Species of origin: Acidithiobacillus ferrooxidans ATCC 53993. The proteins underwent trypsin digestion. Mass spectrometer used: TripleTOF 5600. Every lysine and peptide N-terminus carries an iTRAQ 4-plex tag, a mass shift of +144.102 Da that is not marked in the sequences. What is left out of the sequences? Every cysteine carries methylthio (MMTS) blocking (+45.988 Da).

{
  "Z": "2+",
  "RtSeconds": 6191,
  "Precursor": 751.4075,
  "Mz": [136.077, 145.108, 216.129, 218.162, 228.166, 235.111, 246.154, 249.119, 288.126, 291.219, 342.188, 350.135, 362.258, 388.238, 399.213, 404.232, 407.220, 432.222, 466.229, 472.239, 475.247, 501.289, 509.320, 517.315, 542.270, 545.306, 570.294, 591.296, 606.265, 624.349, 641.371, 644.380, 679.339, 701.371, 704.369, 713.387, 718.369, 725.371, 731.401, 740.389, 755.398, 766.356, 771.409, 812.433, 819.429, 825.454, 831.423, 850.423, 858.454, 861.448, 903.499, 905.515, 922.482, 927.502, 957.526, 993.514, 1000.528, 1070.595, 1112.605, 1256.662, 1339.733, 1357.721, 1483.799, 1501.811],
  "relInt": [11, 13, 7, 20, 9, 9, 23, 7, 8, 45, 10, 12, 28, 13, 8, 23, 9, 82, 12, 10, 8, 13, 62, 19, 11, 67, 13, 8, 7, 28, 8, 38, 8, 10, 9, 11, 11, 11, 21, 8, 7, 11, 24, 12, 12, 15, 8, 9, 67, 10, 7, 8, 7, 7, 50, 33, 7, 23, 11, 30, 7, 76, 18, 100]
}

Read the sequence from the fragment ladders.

Since the precursor at m/z 751.4075 has charge 2+, its neutral mass is 1500.800 Da.

Starting from water plus a proton (19.018), the y series reads from the C-terminus:
y1 291.219: +272.201 = K(+144.10)
y2 362.258: +71.039 = A
y3 509.320: +147.062 = F
y4 624.349: +115.029 = D
y5 771.409: +147.060 = F
y6 858.454: +87.045 = S
y7 957.526: +99.072 = V
y8 1070.595: +113.069 = L/I
y? 1256.662: +186.067 = perhaps W, or A + D, or E + G (order unknown)
Gap from the last y ion to MH+: 245.15 = T with the terminal +144.10

Here is the b series, read from the N-terminus and starting from a proton (1.007):
b1 246.154: +245.147 = T with the terminal +144.10
b? 432.222: +186.068 = perhaps W, or A + D, or E + G (order unknown)
b? 545.306: +113.084 = L/I
b? 644.380: +99.074 = V
b? 731.401: +87.021 = S
b? 993.514: +262.113 = perhaps D + F, or V + Y (order unknown)
Remainder from the last b ion to MH+ minus water: 490.28 = a gap, not read here

Sequence with mass gaps: T[186.068 Da]LVSFDFAK. Read L as L or I.

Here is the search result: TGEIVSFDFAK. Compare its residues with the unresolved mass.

The gap of 186.068 is GE, calculated 186.064.
The peptide's calculated mass is 1500.807 Da.

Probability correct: 99%
Fragment assignments: 145.108 -> intact tag, 218.162 -> a1, 235.111 -> internal SF, 246.154 -> b1, 291.219 -> y1, 350.135 -> internal SFD, 362.258 -> y2, 404.232 -> a3, 432.222 -> b3, 509.320 -> y3, 517.315 -> a4, 545.306 -> b4, 624.349 -> y4, 644.380 -> b5, 713.387 -> b6-H2O, 731.401 -> b6, 771.409 -> y5, 858.454 -> y6, 957.526 -> y7, 993.514 -> b8, 1070.595 -> y8, 1256.662 -> y10, 1501.811 -> prec